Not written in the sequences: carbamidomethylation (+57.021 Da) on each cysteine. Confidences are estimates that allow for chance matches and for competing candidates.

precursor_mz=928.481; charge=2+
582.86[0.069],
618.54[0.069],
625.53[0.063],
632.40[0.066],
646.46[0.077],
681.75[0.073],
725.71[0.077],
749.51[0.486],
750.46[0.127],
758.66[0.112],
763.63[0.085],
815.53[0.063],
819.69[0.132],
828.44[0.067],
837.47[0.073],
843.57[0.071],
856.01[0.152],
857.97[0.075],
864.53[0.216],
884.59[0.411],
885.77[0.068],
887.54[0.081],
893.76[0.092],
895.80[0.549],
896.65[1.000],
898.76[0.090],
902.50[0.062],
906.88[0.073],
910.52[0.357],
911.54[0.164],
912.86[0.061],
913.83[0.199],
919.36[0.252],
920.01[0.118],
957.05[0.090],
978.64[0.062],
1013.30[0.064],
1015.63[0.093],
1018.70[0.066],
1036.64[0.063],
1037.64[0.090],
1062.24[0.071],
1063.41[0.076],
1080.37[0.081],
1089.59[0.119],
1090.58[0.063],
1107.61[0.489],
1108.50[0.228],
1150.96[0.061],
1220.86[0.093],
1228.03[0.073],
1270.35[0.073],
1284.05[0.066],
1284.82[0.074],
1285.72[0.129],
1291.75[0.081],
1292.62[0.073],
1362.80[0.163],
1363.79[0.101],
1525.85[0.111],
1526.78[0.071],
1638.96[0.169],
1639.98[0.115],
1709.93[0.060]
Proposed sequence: ESGYSNRVVDLAAYIAK 99%
PTMs: none
Matched intensity: 35%
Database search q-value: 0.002
Precursor neutral mass: 1854.947 Da
Stretches of unproven order: E1-S2, G3-V9, L11-A12
Ion assignments:
y6-H2O 618.54
b12^2 646.46
y7 749.51
y7 13C 750.46
b14^2 763.63
y8 864.53
parent-H2O^2 919.36
b10-H2O 1089.59
b10 1107.61
b10 13C 1108.50
b12 1291.75
b12 13C 1292.62
b13 1362.80
b13 13C 1363.79
b14 1525.85
b14 13C 1526.78
b15 1638.96
y15 1639.98
b16 1709.93

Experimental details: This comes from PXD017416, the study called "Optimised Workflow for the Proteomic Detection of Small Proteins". Biological source: Bacillus subtilis subsp. subtilis str. 168. Experimental condition: strain: 168 trp+; material: cells (intracellular proteins); extract: Lys-C digest; method: LTQ Orbitrap Elite, CID. Ion dissociation was performed by CID. Fragment masses are of low resolution, good to about 0.5 m/z.